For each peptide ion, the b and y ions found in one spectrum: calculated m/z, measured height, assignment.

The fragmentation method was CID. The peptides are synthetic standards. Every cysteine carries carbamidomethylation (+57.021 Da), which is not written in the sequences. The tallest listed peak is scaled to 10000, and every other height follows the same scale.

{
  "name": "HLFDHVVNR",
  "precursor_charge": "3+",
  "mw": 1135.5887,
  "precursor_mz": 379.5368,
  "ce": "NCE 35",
  "MZ": [749.3729, 650.3045, 624.3576, 513.2456, 500.2722, 487.2987, 481.7458, 443.7301, 424.7243, 398.2187, 388.2303, 370.1959, 325.6559, 312.6824, 289.1619, 257.1264, 251.1503, 244.1530, 199.6130, 175.1190],
  "h": [465, 3721, 233, 3721, 3953, 5347, 3257, 3721, 698, 698, 9536, 10000, 10000, 4187, 1860, 465, 2325, 1395, 698, 3489],
  "ann": ["b6+", "b5+", "y5+", "b4+", "y8++", "y4+", "b8++", "y7++", "b7++", "b3+", "y3+", "y6++", "b5++", "y5++", "y2+", "b4++", "b2+", "y4++", "b3++", "y1+"]
}

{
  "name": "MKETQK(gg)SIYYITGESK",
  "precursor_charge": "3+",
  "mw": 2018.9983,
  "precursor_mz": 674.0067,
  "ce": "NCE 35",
  "MZ": [1223.6089, 1073.5514, 1060.5455, 960.4673, 947.4615, 944.9862, 937.4537, 893.9376, 880.9387, 860.4294, 829.4163, 816.4174, 800.9056, 797.4039, 765.8936, 750.3818, 701.8643, 693.8397, 634.3406, 618.2916, 612.3081, 580.7953, 537.2793, 530.7764, 521.2566, 490.2330, 480.7373, 474.2344, 430.7184, 420.2089, 399.2056, 389.1853, 363.1874, 261.1319, 260.1427, 245.6201, 234.1448],
  "h": [100, 600, 1200, 10000, 500, 300, 700, 2000, 800, 800, 1100, 500, 5898, 5400, 100, 5498, 400, 2600, 4600, 2300, 8198, 600, 300, 9800, 9199, 600, 1100, 1700, 600, 2700, 300, 400, 400, 100, 500, 100, 800],
  "ann": ["b9+", "y9+", "b8+", "y8+", "b7+", "y15++", "b15++", "b14++", "y14++", "b6+", "b13++", "y13++", "b12++", "y7+", "y12++", "b11++", "y11++", "b10++", "y6+", "b5+", "b9++", "y10++", "y9++", "b8++", "y5+", "b4+", "y8++", "b7++", "b6++", "y4+", "y7++", "b3+", "y3+", "y5++", "b2+", "b4++", "y2+"]
}

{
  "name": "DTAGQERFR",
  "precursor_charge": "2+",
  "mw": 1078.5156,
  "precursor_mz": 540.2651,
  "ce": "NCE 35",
  "MZ": [905.4112, 758.3428, 602.2416, 482.7516, 478.2885, 432.2278, 396.7092, 322.1874, 175.1190],
  "h": [200, 300, 100, 10000, 800, 500, 300, 400, 200],
  "ann": ["b8+", "b7+", "b6+", "y8++", "y3+", "y7++", "y6++", "y2+", "y1+"]
}

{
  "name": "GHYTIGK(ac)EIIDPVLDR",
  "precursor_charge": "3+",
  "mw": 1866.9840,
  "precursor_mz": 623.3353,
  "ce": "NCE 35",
  "MZ": [1269.6473, 1154.6205, 1069.5887, 1041.5364, 940.5462, 928.4523, 847.4434, 837.4590, 827.4622, 799.4097, 789.9299, 733.3879, 714.3781, 683.8537, 648.8615, 635.3273, 599.3511, 577.8138, 572.2827, 535.2980, 521.2719, 502.2984, 470.7767, 464.7298, 414.2347, 403.2299, 400.2085, 358.1510, 357.6927, 300.1792, 290.1459],
  "h": [400, 400, 600, 1801, 1100, 2600, 300, 100, 6899, 1000, 700, 500, 8999, 300, 300, 2300, 5801, 10000, 400, 400, 8901, 400, 1400, 2000, 500, 600, 800, 200, 800, 1400, 300],
  "ann": ["b11+", "b10+", "y9+", "b9+", "y8+", "b8+", "b15++", "y14++", "y7+", "b7+", "b14++", "b13++", "y6+", "b12++", "y11++", "b11++", "y5+", "b10++", "b5+", "y9++", "b9++", "y4+", "y8++", "b8++", "y7++", "y3+", "b7++", "b3+", "y6++", "y5++", "y2+"]
}

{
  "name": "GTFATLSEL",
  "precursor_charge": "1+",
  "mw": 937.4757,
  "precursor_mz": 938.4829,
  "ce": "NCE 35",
  "MZ": [807.3883, 780.4138, 678.3457, 633.3454, 591.3137, 562.3083, 478.2296, 461.2606],
  "h": [10000, 1091, 2546, 728, 4182, 1273, 545, 364],
  "ann": ["b8+", "y7+", "b7+", "y6+", "b6+", "y5+", "b5+", "y4+"]
}

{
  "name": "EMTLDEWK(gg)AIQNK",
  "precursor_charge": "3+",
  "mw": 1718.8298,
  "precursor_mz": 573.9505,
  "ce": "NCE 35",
  "MZ": [1130.5953, 1001.5527, 905.3710, 815.4734, 795.9009, 787.3694, 730.3480, 719.2916, 679.8568, 666.3187, 623.3148, 609.7766, 565.8013, 502.2984, 501.2800, 475.2221, 408.2403, 389.2143, 287.1714, 261.0904, 251.6528],
  "h": [400, 600, 600, 100, 300, 400, 5601, 200, 3301, 300, 10000, 200, 3301, 8101, 3000, 200, 7798, 3899, 1000, 2200, 400],
  "ann": ["y8+", "y7+", "b7+", "y6+", "y12++", "b12++", "b11++", "b6+", "y10++", "b10++", "y9++", "b9++", "y8++", "y4+", "y7++", "b4+", "y6++", "y3+", "y5++", "b2+", "y4++"]
}

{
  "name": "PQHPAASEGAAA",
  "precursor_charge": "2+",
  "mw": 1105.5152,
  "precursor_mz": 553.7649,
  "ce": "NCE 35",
  "MZ": [946.4377, 881.4112, 875.4006, 818.3792, 744.3522, 689.3365, 647.2995, 602.3045, 576.2624, 531.2674, 509.2411, 505.2253, 473.7225, 460.2303, 441.2092, 438.2039, 418.1932, 409.6932, 363.1775, 345.1719, 289.1506, 226.1186, 161.0921],
  "h": [2300, 200, 600, 1100, 2300, 1200, 200, 2700, 600, 1899, 10000, 1500, 6201, 1600, 100, 1400, 500, 600, 1700, 500, 300, 1100, 200],
  "ann": ["b10+", "y10+", "b9+", "b8+", "y9+", "b7+", "y8+", "b6+", "y7+", "b5+", "b11++", "y6+", "b10++", "b4+", "y10++", "b9++", "y5+", "b8++", "b3+", "b7++", "y4+", "b2+", "y2+"]
}

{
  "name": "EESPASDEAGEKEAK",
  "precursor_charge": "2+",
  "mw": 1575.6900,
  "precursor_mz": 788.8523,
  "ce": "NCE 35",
  "MZ": [1430.5918, 1359.5547, 1318.6121, 1231.5801, 1134.5273, 1102.4171, 1063.4902, 976.4582, 861.4312, 845.3159, 732.3887, 724.3310, 661.3515, 659.8097, 616.2937, 601.2464, 567.7673, 532.2487, 475.2875, 366.6980, 347.1925],
  "h": [200, 900, 200, 2200, 300, 1400, 2100, 1100, 2500, 200, 3000, 1100, 2200, 10000, 6602, 200, 300, 300, 1100, 200, 200],
  "ann": ["b14+", "b13+", "y13+", "y12+", "y11+", "b11+", "y10+", "y9+", "y8+", "b8+", "y7+", "y14++", "y6+", "y13++", "y12++", "b6+", "y11++", "y10++", "y4+", "y7++", "y3+"]
}

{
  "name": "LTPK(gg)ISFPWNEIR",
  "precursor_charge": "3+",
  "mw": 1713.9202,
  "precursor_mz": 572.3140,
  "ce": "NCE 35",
  "MZ": [901.5142, 814.4206, 750.9016, 717.3679, 554.3297, 531.2885, 481.2481, 451.2607, 407.7140, 288.2030, 215.1390],
  "h": [200, 400, 10000, 200, 200, 300, 200, 100, 1300, 100, 600],
  "ann": ["b7+", "y6+", "y11++", "y5+", "b4+", "y4+", "y7++", "b7++", "y6++", "y2+", "b2+"]
}

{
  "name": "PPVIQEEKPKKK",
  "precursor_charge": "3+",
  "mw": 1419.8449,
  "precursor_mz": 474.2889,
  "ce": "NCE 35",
  "MZ": [1018.5568, 793.4091, 664.3665, 662.4034, 637.8770, 628.4504, 613.8770, 573.8295, 564.3428, 535.3239, 509.7820, 507.8008, 500.3555, 461.2556, 443.7715, 407.2653, 403.3027, 379.2502, 314.7289, 294.1812, 275.2078, 195.1128, 147.1128],
  "h": [441, 2354, 2942, 10000, 9263, 1471, 2059, 3088, 2206, 883, 147, 294, 588, 441, 294, 735, 883, 735, 2059, 294, 294, 147, 294],
  "ann": ["b9+", "b7+", "b6+", "y11++", "b11++", "y5+", "y10++", "b10++", "y9++", "b5+", "b9++", "y8++", "y4+", "b8++", "y7++", "b4+", "y3+", "y6++", "y5++", "b3+", "y2+", "b2+", "y1+"]
}

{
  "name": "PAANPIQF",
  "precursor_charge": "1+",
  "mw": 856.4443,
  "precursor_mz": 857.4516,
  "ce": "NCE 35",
  "MZ": [760.3988, 692.3726, 689.3617, 618.3246, 564.3140, 504.2816, 451.2299, 407.2289, 354.1772, 294.1448],
  "h": [200, 10000, 600, 1700, 3301, 6802, 800, 200, 3101, 900],
  "ann": ["y7+", "b7+", "y6+", "y5+", "b6+", "y4+", "b5+", "y3+", "b4+", "y2+"]
}

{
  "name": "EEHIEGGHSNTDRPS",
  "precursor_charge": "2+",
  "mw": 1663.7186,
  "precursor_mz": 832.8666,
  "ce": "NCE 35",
  "MZ": [1462.6306, 1306.5294, 1269.5818, 1191.5026, 1156.4978, 1090.4548, 1027.4552, 976.4119, 970.4337, 913.4122, 889.3799, 780.3453, 776.3533, 768.3453, 752.3210, 731.8189, 703.8240, 695.2995, 689.3213, 638.2780, 635.2946, 575.2784, 509.2354, 474.2307, 396.1514, 359.2037],
  "h": [100, 2600, 1500, 200, 6899, 400, 7202, 500, 1600, 1600, 1100, 1300, 3501, 2100, 900, 4399, 10000, 1400, 1200, 2300, 1100, 800, 1400, 500, 2300, 2800],
  "ann": ["b13+", "b12+", "y12+", "b11+", "y11+", "b10+", "y10+", "b9+", "y9+", "y8+", "b8+", "b14++", "y7+", "y14++", "b7+", "b13++", "y13++", "b6+", "y6+", "b5+", "y12++", "y5+", "b4+", "y4+", "b3+", "y3+"]
}

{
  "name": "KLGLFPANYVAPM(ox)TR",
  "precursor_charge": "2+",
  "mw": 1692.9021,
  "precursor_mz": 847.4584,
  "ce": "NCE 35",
  "MZ": [1565.8145, 1452.7303, 1395.7090, 1282.6249, 1174.6619, 1135.5564, 1103.6248, 1038.5037, 1004.5564, 967.4666, 853.4236, 783.4109, 727.4501, 690.3604, 656.4130, 641.8161, 591.2919, 568.2819, 559.3602, 520.2548, 412.2918, 299.2078],
  "h": [100, 600, 200, 2100, 1300, 10000, 900, 500, 400, 600, 400, 900, 400, 1000, 200, 600, 1400, 600, 3000, 1500, 600, 200],
  "ann": ["y14+", "y13+", "y12+", "y11+", "b11+", "y10+", "b10+", "y9+", "b9+", "y8+", "y7+", "y14++", "b7+", "y6+", "b6+", "y11++", "y5+", "y10++", "b5+", "y4+", "b4+", "b3+"]
}